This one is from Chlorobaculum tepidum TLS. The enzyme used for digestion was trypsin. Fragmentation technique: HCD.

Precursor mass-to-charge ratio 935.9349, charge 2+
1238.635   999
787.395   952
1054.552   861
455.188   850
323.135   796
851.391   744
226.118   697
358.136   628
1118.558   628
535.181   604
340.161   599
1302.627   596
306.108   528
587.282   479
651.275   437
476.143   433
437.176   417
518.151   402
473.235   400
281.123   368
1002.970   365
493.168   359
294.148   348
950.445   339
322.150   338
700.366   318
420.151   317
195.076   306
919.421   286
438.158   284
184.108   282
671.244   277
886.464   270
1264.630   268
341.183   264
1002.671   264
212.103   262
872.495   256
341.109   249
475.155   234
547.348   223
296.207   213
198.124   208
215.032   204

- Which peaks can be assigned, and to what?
  294.148 [y2 +M[Oxidation]K], 651.275 [y5 +NDQ], 851.391 [y7 +SL], 1118.558 [y10 +PAV], 1302.627 [y12 +PS], 212.103 [b2 +NP], 340.161 [b3 +Q], 473.235 [y4-CH4SO], 700.366 [y6-CH4SO], 787.395 [y7-CH4SO], 886.464 [y8-CH4SO], 1054.552 [y10-CH4SO], 1238.635 [y12-CH4SO], 195.076 [b2-NH3], 322.150 [b3-H2O], 323.135 [b3-NH3], 437.176 [b4-NH3], 184.108 [a2], 358.136 [int QND], 455.188 [int PQND]

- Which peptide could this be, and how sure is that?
  NPQNDPSPAVSLNDQM[Oxidation]K
Confidence: 99%

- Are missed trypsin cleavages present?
  None were missed.